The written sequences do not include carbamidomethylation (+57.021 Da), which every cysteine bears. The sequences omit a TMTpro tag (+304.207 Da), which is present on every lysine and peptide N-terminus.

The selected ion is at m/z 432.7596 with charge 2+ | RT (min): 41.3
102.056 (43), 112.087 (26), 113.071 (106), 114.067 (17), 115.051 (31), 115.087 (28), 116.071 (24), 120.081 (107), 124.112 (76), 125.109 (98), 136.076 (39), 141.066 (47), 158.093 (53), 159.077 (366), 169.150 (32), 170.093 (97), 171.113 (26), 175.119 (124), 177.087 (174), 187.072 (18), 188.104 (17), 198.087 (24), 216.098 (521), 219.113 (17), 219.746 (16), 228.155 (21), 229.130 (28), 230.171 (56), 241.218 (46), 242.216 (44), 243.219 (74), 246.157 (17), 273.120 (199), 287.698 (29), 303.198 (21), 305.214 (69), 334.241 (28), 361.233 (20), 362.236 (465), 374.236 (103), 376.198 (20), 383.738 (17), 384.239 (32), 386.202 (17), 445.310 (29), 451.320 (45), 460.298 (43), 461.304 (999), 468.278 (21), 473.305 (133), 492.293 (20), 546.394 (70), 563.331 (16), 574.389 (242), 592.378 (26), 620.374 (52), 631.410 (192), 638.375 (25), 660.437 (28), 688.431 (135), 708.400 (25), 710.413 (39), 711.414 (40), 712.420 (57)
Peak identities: y2 = 177.087 | b1 = 362.236 | b2 = 461.304 | b3 = 574.389 | b4 = 631.410 | b5 = 688.431 | y2-H2O = 159.077 | y3-H2O = 216.098 | y4-H2O = 273.120 | y5-H2O = 386.202 | a1 = 334.241 | a3 = 546.394 | a5 = 660.437 | internal GG = 115.051 | internal LG = 171.113 | tag ion = 305.214
Suggested sequence: GVLGGTG [very likely]
PTMs: only the fixed ones
Elemental formula: C31[13C]7H66N8[15N]2O12
Precursor error: +1.1 ppm
Bonds covered: 5 of 6
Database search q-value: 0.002

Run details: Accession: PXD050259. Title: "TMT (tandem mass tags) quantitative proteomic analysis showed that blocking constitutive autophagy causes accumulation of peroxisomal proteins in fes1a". Species: Arabidopsis thaliana. Sample conditions: material: seedlings; medium: MS solid medium. Enzyme: trypsin. Instrument and fragmentation method: Q Exactive HF, HCD.